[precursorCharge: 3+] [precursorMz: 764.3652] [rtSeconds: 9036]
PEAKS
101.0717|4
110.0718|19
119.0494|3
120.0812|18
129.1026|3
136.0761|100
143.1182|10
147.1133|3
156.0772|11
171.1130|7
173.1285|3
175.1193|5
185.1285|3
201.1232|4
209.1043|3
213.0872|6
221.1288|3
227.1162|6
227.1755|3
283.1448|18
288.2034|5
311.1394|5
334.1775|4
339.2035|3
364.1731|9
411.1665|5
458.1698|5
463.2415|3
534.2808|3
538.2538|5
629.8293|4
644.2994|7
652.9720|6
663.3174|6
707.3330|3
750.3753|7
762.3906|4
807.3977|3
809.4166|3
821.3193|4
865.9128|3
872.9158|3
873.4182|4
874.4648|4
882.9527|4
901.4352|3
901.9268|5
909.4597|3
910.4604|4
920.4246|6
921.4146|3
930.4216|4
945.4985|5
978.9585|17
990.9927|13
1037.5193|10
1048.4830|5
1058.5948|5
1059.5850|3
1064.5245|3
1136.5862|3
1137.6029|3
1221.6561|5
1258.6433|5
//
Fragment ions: 175.1193 (y1), 288.2034 (y2), 874.4648 (y7), 945.4985 (y8), 1058.5948 (y9), 1221.6561 (y10), 809.4166 (y14++), 882.9527 (y15++), 990.9927 (y17++), 1064.5245 (y18++), 311.1394 (b2), 750.3753 (y13-NH3++), 283.1448 (a2), 185.1285 (int LA), 110.0718 (immonium H), 120.0812 (immonium F), 136.0761 (immonium Y)
Peptide candidates:
* YFSEFTGTHYLANTELEIR (90%)
Formula: C105H151N25O33; Calculated monoisotopic mass: 2290.0906 Da; Precursor mass error: -7.3 ppm; Cleavages seen: 10 of 18; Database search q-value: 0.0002; Source protein: F-box protein 21 (FBXO21, A0A8V0X7T4); Position in protein: 557-575; Measured neutral mass: 2290.074 Da; Residues the ladder does not order: S3-E4, T6-H9, N13-E17

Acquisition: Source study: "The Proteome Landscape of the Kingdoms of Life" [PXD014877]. Sample conditions: organism: Gallus gallus; fraction: high-pH fraction 7. The digest was prepared with trypsin. Fragmentation: HCD; instrument: Q Exactive.